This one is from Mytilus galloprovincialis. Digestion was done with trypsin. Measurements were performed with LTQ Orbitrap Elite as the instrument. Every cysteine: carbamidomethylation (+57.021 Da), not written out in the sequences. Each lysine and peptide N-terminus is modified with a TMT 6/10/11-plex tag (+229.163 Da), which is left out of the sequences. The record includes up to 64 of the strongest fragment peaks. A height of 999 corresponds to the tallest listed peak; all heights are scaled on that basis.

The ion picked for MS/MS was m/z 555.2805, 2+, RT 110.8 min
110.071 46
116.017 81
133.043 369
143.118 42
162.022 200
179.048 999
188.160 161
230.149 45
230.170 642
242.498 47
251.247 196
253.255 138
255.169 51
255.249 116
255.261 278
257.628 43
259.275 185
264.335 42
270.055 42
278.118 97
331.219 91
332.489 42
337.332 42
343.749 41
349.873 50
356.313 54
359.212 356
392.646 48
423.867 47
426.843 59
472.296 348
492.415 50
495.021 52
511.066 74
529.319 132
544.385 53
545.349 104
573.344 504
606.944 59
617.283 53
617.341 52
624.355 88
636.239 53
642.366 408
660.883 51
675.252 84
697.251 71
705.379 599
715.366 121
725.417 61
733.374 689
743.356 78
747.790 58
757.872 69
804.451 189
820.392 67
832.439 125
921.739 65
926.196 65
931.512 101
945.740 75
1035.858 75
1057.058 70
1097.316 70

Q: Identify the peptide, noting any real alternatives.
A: ELTCVVC 98%

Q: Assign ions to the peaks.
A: {"imm. C(cam)": 133.04, "y1": 179.05, "tag ion": 230.17, "y2": 278.12, "a1": 331.22, "b1": 359.21, "b2": 472.30, "a3": 545.35, "b3": 573.34, "a4": 705.38, "b4-H2O": 715.37, "b4": 733.37, "a5": 804.45, "b5": 832.44, "b6": 931.51}

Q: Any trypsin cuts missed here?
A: Zero missed sites.

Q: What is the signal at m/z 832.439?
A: m/z 832.439 = b5; the first 5 residues (ELTCV), charge 1+.

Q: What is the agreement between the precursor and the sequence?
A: The calculated m/z comes out at 555.2803, for an error of +0.4 ppm.

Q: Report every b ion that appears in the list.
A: b1, b2, b3, b4, b5 and b6.